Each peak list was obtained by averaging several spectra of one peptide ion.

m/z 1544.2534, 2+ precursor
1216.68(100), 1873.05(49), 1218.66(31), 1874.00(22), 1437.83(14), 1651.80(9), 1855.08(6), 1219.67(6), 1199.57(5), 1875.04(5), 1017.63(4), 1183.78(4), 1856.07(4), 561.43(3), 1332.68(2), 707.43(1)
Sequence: (itraq8)-GAQQ(deam)VNLPVPEGC(cam)TDPVAENFDPTAR
Conf.: 30%
Competing matches: (itraq8)-GAQQVN(deam)LPVPEGC(cam)TDPVAENFDPTAR, probability 15%; (itraq8)-GAQ(deam)QVNLPVPEGC(cam)TDPVAENFDPTAR, probability 5%
Localization is not certain.
Peak assignments for the first candidate: 1216.68 -> y11 | 561.43 -> b3 +(itraq8)-GAQ | 1855.08 -> b15-NH3 | 1856.07 -> b15-NH3 iso1

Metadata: Biological source: Arabidopsis thaliana. These are CID spectra. Fragment tolerance: 0.5 m/z.